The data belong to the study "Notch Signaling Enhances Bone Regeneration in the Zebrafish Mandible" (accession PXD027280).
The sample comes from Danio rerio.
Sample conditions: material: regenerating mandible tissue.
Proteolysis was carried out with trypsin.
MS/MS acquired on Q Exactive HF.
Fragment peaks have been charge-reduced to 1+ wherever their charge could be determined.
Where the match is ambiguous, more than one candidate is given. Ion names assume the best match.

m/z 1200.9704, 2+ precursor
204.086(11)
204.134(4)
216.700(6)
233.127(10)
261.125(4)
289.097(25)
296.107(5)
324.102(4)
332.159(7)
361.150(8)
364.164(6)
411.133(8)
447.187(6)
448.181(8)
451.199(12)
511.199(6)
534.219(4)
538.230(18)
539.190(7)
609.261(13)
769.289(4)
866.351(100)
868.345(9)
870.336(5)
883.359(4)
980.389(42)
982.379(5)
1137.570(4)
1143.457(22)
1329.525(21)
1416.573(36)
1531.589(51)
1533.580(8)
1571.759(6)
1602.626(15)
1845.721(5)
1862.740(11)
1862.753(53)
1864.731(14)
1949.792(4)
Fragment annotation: 204.134 y2 | 233.127 PY-CO internal | 261.125 PY internal | 289.097 b3 | 296.107 C(+57.02)Y-CO internal | 324.102 C(+57.02)Y internal | 332.159 PYA internal | 364.164 y3 | 411.133 C(+57.02)YS internal | 447.187 PYAN(+0.98) internal | 451.199 y4 | 511.199 a5 | 534.219 PYAN(+0.98)S internal | 538.230 y5 | 539.190 b5 | 609.261 y6 | 769.289 y7 | 866.351 y8 | 870.336 b8 | 883.359 y15^2 | 980.389 y9 | 1143.457 y10 | 1329.525 y11 | 1416.573 y12 | 1531.589 y13 | 1602.626 y14 | 1845.721 b16-H2O | 1862.753 y16 | 1949.792 y17
Peptide call: GAC(+57.02)YSPYAN(+0.98)SWYNPC(+57.02)ASSC(+57.02)GK (very strong, 99%)
Chemical formula: C102H141N27O35S3
Backbone bonds with an ion: 17 of 20
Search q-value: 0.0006
Protein: Protein-glutamine gamma-glutamyltransferase K (tgm1l2, A0AC58IMJ0)
Measured neutral mass: 2399.926 Da